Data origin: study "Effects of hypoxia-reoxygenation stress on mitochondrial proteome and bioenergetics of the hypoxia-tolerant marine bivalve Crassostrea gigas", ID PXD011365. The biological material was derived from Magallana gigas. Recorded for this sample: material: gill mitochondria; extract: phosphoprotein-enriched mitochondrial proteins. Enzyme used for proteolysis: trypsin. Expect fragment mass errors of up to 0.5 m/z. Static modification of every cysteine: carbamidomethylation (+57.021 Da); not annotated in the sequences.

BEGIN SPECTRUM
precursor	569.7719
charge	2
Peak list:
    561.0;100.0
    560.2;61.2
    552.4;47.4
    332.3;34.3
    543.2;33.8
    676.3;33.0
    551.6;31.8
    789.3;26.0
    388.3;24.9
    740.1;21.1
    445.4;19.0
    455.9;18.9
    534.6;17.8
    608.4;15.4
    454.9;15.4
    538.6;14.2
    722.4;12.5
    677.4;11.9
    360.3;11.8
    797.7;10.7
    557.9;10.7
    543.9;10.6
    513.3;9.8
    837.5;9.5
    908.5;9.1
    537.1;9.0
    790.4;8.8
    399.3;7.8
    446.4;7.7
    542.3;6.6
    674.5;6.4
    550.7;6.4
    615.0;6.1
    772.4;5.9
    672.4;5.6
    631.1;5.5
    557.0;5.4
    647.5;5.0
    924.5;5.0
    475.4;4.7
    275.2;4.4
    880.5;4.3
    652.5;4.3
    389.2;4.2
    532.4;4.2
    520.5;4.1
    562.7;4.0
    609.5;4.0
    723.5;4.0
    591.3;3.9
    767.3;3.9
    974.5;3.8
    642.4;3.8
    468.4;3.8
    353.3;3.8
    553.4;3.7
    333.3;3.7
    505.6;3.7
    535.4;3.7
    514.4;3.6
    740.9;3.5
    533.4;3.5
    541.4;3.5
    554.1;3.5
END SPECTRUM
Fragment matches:
275.2	y(2) +QK
332.3	y(3) +G
445.4	y(4) +L
608.4	y(5) +Y
722.4	y(6) +N
837.5	y(7) +D
908.5	y(8) +A
454.9	y(8)^2
399.3	b(4)-H2O
513.3	b(5)-H2O
676.3	b(6)-H2O
789.3	b(7)-H2O
974.5	b(9)-H2O
561.0	prec-H2O^2
446.4	y(4) iso1
609.5	y(5) iso1
677.4	b(6)-H2O iso1
723.5	y(6) iso1
Candidate: ETADNYLGQK (near certain)
Modifications: none
Elemental formula: C48H75N13O19
Calculated mass: 1137.5302 Da
Precursor mass error: -0.9 ppm
Intensity explained: 41%
Precursor neutral mass: 1137.529 Da
Order taken from the database: E1-T2, Q9-K10